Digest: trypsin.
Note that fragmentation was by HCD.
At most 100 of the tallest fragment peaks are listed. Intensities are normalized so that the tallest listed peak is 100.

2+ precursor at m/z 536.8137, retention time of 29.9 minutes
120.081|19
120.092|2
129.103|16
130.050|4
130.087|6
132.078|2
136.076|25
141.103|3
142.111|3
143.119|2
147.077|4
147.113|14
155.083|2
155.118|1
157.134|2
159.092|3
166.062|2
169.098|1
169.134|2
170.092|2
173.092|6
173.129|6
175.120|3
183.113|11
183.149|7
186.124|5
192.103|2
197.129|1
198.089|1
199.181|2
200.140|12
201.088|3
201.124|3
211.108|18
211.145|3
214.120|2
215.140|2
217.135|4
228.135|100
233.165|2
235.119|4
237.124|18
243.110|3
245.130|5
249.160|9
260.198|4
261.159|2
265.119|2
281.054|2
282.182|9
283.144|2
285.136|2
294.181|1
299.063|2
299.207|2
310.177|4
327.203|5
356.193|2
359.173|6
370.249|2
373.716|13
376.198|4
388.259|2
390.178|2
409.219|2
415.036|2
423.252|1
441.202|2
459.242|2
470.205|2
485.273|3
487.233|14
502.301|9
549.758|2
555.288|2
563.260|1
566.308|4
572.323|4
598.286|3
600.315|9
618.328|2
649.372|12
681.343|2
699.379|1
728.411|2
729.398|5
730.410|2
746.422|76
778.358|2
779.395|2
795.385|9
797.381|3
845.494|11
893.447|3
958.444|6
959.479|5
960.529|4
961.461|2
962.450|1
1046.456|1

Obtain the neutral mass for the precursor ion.
Evaluating 2 × (m/z − 1.00728) gives 1071.613 Da.

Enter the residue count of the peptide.
9 residues long.

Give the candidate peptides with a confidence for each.
LNVPFNQLK
Confidence: 0.99
Also possible: none close

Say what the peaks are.
120.08 [imm. F], 129.10 [y1-H2O+], 130.09 [y1-NH3+], 147.11 [y1+], 169.13 [int(VP-CO)], 186.12 [int(NV-CO)], 197.13 [int(VP)], 200.14 [a2+], 211.11 [b2-NH3+], 214.12 [int(NV)], 217.14 [int(PF-CO)], 228.14 [b2+], 243.11 [int(NQ)], 245.13 [int(PF)], 260.20 [y2+], 299.21 [a3+], 310.18 [b3-NH3+], 327.20 [b3+], 356.19 [int(NQL)], 359.17 [int(PFN)], 370.25 [y3-H2O+], 373.72 [y6++], 388.26 [y3+], 390.18 [int(FNQ)], 423.25 [y7++], 485.27 [y4-NH3+], 487.23 [int(PFNQ)], 502.30 [y4+], 600.32 [int(PFNQL)], 649.37 [y5+], 729.40 [y6-NH3+], 746.42 [y6+], 845.49 [y7+]

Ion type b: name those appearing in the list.
b2 and b3.

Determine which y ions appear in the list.
y1, y2, y3, y4, y5, y6 and y7.

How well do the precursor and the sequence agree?
The expected m/z is 536.8111, making the error +4.8 ppm.